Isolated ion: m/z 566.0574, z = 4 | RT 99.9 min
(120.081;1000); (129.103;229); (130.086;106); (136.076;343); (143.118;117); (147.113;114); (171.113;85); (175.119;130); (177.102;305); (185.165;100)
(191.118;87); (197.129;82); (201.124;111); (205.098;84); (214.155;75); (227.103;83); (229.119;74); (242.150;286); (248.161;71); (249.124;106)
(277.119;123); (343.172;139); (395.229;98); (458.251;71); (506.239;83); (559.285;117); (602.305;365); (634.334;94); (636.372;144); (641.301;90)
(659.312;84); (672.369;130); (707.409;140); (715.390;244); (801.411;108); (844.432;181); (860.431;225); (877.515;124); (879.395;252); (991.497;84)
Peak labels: 147.113 [y1 +K], 506.239 [y5], 634.334 [y6 +K], 860.431 [y8 +PE], 559.285 [b6], 672.369 [b7 +I], 801.411 [b8 +E], 129.103 [y1-H2O], 130.086 [y1-NH3], 120.081 [immonium F]
Candidate sequences:
  KSQASGIEVIQLFPEKGNMGK - 0.90
Elemental formula: C99H165N27O31S; Monoisotopic mass: 2260.1886 Da; Mass error: +5.3 ppm; Explained intensity: 34%; Backbone bonds with an ion: 7 of 20; Protein match: Apoptosis-inducing factor 1, mitochondrial (Aifm1, Q9Z0X1); Species: Mus musculus; Observed mass: 2260.200 Da

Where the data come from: The sample was taken from Mus musculus. Sample conditions: strain: C57BL/6J; material: isolated lung alveolar type 2 cells; genotype: Sftpc I73T knock-in with Emc3 deletion in AT2 cells (I73T/CreERT;Emc3 flox/flox). Proteins were subjected to digestion with trypsin. Which instrument and fragmentation? Q Exactive HF and HCD.